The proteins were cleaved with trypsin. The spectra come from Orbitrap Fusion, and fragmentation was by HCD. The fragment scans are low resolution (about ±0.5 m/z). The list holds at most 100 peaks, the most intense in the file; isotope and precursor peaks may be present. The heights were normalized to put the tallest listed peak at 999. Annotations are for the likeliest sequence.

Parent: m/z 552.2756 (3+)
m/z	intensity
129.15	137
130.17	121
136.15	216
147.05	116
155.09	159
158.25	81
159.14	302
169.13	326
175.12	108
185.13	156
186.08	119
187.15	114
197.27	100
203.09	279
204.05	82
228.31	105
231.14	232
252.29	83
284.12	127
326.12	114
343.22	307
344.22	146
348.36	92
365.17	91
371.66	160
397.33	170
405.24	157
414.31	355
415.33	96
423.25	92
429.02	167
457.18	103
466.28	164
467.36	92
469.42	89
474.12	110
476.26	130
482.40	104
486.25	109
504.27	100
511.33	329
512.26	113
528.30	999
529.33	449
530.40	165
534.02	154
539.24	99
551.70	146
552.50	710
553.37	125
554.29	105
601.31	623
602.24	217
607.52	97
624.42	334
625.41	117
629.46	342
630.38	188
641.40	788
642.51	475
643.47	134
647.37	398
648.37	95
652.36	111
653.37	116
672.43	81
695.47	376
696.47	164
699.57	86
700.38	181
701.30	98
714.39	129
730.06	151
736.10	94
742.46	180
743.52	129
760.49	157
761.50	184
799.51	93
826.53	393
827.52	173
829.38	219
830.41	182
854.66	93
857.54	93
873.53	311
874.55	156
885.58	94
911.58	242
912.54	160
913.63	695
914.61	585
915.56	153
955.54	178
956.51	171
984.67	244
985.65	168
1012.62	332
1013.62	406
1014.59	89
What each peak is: 397.33 y3 | 511.33 y4 | 624.42 y5 | 695.47 y6 | 826.53 y7 | 955.54 y8 | 730.06 y13^2 | 197.27 b2 | 284.12 b3 | 486.25 b5 | 601.31 b6 | 700.38 b7 | 829.38 b8 | 129.15 y1-H2O | 169.13 a2 | 512.26 y4 13C | 602.24 b6 13C | 625.41 y5 13C | 696.47 y6 13C | 701.30 b7 13C | 827.52 y7 13C
Rank 1: PVSSDDVEMAINHIK
Assignment confidence: confident, 98%
Runners-up: nothing close
Modifications: none | Molecular formula: C70H115N19O25S | Precursor error: +1.1 ppm | Explained intensity: 23% | Order not shown by the fragments: P1-V2, S4-D5, H13-K15